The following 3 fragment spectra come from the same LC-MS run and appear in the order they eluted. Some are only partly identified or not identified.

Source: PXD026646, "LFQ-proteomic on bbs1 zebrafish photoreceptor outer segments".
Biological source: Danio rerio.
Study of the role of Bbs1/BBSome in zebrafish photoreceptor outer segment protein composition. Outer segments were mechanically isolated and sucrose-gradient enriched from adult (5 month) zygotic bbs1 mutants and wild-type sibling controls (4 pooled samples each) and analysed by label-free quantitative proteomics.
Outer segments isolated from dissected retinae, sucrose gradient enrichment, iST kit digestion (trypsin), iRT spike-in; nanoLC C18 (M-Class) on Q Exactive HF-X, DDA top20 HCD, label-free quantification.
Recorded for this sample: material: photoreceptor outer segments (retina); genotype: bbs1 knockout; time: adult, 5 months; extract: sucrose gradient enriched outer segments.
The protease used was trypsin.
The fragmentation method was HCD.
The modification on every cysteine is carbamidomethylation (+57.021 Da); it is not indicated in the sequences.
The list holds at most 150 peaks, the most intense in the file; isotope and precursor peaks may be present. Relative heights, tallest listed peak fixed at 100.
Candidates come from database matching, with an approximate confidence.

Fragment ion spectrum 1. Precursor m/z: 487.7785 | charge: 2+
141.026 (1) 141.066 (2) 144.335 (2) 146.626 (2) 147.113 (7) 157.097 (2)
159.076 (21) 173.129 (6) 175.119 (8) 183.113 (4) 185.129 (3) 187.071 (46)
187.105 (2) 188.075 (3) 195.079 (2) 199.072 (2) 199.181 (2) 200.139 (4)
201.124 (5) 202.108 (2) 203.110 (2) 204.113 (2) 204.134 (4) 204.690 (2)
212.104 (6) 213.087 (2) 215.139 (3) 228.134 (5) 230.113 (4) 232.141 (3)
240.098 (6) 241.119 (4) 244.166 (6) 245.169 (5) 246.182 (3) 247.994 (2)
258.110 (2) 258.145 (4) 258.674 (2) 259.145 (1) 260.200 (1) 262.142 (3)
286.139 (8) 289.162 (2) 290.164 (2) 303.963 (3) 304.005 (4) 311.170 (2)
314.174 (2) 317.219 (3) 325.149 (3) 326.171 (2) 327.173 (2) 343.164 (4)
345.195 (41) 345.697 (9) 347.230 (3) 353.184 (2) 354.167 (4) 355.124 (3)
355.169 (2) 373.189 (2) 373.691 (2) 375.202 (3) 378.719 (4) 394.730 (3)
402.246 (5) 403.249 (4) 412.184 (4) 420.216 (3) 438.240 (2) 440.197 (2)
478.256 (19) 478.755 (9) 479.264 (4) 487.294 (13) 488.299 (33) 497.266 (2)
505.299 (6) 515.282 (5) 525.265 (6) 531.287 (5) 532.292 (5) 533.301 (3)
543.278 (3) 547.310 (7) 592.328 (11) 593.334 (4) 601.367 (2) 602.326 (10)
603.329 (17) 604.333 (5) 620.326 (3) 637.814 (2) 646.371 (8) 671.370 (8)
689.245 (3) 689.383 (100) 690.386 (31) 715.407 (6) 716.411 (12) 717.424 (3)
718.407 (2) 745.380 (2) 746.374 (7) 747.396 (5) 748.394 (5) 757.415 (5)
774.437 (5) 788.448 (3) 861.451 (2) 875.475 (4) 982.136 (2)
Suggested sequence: VTQVTEIGK (probable, 90%)
Theoretical neutral mass: 973.5444 Da; Precursor error: -2.0 ppm; Backbone bonds with an ion: 7 of 8; Protein: Coatomer subunit alpha (copa, Q6DRK5); Location: 1203-1211; Observed mass: 973.542 Da; Stretches of unproven order: T5-E6
Explained peaks:
y1: 147.11
a2: 173.13
b2-H2O: 183.11
y2-NH3: 187.11
b2: 201.12
y2: 204.13
b3-H2O: 311.17
y3: 317.22
y7-H2O(2+): 378.72
y8(2+): 438.24
y5: 547.31
y6: 646.37
y7-NH3: 757.42
y7: 774.44
y8: 875.48

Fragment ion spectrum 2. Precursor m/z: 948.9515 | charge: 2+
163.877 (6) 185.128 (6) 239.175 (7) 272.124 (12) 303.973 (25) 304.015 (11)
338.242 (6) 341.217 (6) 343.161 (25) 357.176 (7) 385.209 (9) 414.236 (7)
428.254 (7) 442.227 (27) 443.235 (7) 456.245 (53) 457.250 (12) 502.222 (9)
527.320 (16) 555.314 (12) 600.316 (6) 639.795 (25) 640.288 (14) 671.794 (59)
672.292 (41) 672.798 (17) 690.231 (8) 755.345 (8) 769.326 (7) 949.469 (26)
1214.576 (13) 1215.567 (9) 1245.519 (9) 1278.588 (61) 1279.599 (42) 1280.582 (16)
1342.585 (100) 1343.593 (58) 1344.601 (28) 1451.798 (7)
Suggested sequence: IAVDGVPPVFDM(+15.99)MM(+15.99)SQK (uncertain, 45%); or IAVDGVPPVFDM(+15.99)M(+15.99)MSQK (outside chance, 30%); or IAVDGVPPVFDMM(+15.99)M(+15.99)SQK (outside chance, 15%)
Too few site-determining ions to place the modification firmly.
Protein: Cathepsin D (ctsd, Q8AWD9); Location: 192-208; Observed mass: 1895.888 Da
Explained peaks, taking the likeliest candidate:
b2: 185.13
int. VDG: 272.12
int. AVDG: 343.16
b5: 456.25
b5 M+1: 457.25
a6: 527.32
b6: 555.31
y11-CH4SO(2+): 639.80
y5: 640.29
y11(2+): 671.79
y11(2+) M+1: 672.29
y11(2+) M+2: 672.80
y10: 1245.52
y11-CH4SO: 1278.59
y11-CH4SO M+1: 1279.60
y11: 1342.59
y11 M+1: 1343.59
y11 M+2: 1344.60

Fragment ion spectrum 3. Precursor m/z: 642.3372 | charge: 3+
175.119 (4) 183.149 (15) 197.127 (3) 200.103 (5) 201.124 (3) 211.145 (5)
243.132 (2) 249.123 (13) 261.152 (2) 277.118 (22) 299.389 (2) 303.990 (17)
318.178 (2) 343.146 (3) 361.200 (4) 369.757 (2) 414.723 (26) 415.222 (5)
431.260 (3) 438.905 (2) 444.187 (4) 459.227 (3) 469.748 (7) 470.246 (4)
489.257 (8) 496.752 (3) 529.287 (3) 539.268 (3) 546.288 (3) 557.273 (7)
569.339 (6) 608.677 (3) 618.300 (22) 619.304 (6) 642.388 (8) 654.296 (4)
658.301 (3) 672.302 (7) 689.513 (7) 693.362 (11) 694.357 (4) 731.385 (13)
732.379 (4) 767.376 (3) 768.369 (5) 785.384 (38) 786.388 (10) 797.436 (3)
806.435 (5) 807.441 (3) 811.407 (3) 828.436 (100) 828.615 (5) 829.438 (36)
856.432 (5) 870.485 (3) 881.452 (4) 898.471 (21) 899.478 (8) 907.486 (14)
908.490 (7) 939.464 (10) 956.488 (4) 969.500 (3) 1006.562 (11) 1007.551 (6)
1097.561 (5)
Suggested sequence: IPMNTLDLAQPIEQWR (secure, 98%)
Theoretical neutral mass: 1923.9877 Da; Precursor error: +1.1 ppm; Backbone bonds with an ion: 11 of 15; Protein: Synaptotagmin-2 isoform X1 (syt2a, A0AC58INT1); Location: 251-266; Observed mass: 1923.990 Da; Stretches of unproven order: I1-P2, M3-T5, L6-D7
Explained peaks:
y1: 175.12
a2: 183.15
int. AQ: 200.10
b2: 211.15
int. IE: 243.13
int. PMN: 343.15
y2: 361.20
y6(2+): 414.72
y6(2+) M+1: 415.22
int. EQW: 444.19
y7-H2O(2+): 469.75
y7-H2O(2+) M+1: 470.25
y3: 489.26
b5-H2O: 539.27
b5: 557.27
y4: 618.30
y4 M+1: 619.30
int. PMNTLD: 672.30
y5: 731.39
b7-H2O: 767.38
b7-NH3: 768.37
b7: 785.38
b7 M+1: 786.39
y6-NH3: 811.41
y6: 828.44
y6 M+1: 829.44
b8-NH3: 881.45
b8: 898.47
b8 M+1: 899.48
y7-NH3: 939.46
y7: 956.49
b9: 969.50
b10: 1097.56